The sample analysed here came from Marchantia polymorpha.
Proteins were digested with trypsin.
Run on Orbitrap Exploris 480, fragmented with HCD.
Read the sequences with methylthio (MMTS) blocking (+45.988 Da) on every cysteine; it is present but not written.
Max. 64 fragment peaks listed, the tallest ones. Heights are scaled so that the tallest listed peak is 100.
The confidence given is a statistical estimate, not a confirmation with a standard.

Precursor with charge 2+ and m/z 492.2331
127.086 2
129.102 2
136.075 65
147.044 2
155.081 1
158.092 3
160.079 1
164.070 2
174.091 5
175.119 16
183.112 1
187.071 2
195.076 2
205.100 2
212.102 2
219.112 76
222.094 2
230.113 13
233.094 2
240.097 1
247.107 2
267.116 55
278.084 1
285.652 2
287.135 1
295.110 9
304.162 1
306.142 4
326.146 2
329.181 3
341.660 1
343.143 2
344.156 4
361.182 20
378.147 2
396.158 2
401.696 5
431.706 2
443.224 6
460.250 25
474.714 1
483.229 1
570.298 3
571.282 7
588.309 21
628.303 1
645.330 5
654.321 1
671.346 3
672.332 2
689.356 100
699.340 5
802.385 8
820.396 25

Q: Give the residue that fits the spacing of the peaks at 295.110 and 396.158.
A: Delta = 101.048; match: threonine (T) (residue mass 101.048).

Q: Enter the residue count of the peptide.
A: 8 residues.

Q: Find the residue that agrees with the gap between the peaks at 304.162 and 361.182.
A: The interval measures 57.020 and matches glycine (G), residue mass 57.021.

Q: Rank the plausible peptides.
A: YMTQVGER
Reliability: 0.99

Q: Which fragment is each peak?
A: immonium Y = 136.075 | y1-NH3 = 158.092 | y1 = 175.119 | int(GE) = 187.071 | int(MT-CO) = 205.100 | int(TQ-H2O) = 212.102 | int(TQ) = 230.113 | int(MT) = 233.094 | a2 = 267.116 | y5-H2O++ = 285.652 | y2-NH3 = 287.135 | b2 = 295.110 | y2 = 304.162 | int(TQV) = 329.181 | y3-NH3 = 344.156 | y3 = 361.182 | b3-H2O = 378.147 | b3 = 396.158 | y7-H2O++ = 401.696 | y4-NH3 = 443.224 | y4 = 460.250 | prec-H2O++ = 483.229 | y5-H2O = 570.298 | y5-NH3 = 571.282 | y5 = 588.309 | y6-H2O = 671.346 | y6-NH3 = 672.332 | y6 = 689.356 | y7-H2O = 802.385 | y7 = 820.396

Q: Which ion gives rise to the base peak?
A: That's y6 at m/z 689.356, in other words the last 6 residues (TQVGER), charge 1+.

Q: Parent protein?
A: Uncharacterized protein (Mp_3g11830, A0AAF6AZU5), residues 538 to 545 (shared; other genes: 1).

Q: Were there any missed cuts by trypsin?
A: It has none.